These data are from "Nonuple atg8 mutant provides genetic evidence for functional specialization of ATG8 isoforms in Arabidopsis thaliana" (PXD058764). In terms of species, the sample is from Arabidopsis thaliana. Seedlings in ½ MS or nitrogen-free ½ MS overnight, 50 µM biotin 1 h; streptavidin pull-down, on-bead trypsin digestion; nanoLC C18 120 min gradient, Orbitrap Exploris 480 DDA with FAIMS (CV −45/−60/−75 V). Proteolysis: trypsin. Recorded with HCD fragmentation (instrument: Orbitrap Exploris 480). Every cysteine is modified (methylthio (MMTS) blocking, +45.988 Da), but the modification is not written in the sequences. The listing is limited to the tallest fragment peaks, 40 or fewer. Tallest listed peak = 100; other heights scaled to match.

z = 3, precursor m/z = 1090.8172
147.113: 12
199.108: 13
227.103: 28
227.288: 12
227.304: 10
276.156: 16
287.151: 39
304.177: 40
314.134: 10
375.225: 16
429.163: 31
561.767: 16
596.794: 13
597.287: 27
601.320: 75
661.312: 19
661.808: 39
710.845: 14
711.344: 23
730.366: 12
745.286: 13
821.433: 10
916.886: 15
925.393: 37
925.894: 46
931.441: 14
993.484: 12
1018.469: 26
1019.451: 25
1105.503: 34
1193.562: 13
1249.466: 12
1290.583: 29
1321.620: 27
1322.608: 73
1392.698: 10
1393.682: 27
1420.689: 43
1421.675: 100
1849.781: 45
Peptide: FRPPPPQ[+0.9840]GDEAEVPESDMGQSSSNEPEVEK
How sure: 0.90
PTMs: deamidation on Q7
Matched intensity: 83%
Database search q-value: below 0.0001
Protein: Hsp70-Hsp90 organizing protein 1 (HOP1, Q9LNB6)
Organism: Arabidopsis thaliana
Measured neutral mass: 3269.430 Da
Residues whose order the peaks leave open: F1-R2, P3-Q7, G8-D9, P14-M18, S23-N24, P26-E27
Matched peaks: 147.113 -> y1 +K, 276.156 -> y2 +E, 375.225 -> y3 +V, 601.320 -> y5 +PE, 730.366 -> y6 +E, 931.441 -> y8 +SN, 1018.469 -> y9 +S, 1105.503 -> y10 +S, 1290.583 -> y12 +GQ, 1849.781 -> y17, 925.393 -> y17++, 304.177 -> b2 +FR, 821.433 -> b7, 993.484 -> b9 +GD, 561.767 -> b10++ +E, 1193.562 -> b11 +A, 597.287 -> b11++, 1322.608 -> b12 +E, 661.808 -> b12++, 1421.675 -> b13 +V, 711.344 -> b13++, 1019.451 -> b19++, 287.151 -> b2-NH3, 1393.682 -> a13, 199.108 -> int PQ[+0.9840]-CO, 227.103 -> int PQ[+0.9840], 314.134 -> int PES, 429.163 -> int PESD, 925.894 -> y17++ 13C